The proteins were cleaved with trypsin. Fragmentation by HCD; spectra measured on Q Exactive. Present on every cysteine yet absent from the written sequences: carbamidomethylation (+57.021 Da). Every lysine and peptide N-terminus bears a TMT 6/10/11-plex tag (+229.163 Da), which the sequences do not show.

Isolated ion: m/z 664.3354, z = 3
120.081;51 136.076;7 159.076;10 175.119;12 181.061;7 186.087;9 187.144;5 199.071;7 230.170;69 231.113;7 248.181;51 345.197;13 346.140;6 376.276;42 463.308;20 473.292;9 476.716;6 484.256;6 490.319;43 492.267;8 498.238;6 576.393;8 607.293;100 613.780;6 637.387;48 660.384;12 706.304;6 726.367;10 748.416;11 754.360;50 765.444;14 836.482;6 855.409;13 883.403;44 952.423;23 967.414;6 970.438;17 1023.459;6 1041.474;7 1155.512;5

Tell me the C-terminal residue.
K = lysine.

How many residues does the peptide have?
A total of 13 residues.

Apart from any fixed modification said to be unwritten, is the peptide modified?
No, none to report.

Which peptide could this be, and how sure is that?
DFDFESANAQFNK - 99%

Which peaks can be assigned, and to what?
ion	m/z
b3	607.293
whole tag	230.170
immonium F	120.081
b4	754.360
y3	637.387
b5	883.403
y2	490.319
y1	376.276
b6-H2O	952.423
b6	970.438
y4	765.444
b1	345.197
a5	855.409
y4-NH3	748.416
int SA	159.076
a4	726.367
y2-NH3	473.292
int AN	186.087
b2	492.267
b7	1041.474
y5	836.482
b7-H2O	1023.459
b8	1155.512

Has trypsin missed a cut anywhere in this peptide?
No site was missed.

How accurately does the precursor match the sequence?
Theoretical m/z = 664.3352, thus error = +0.3 ppm.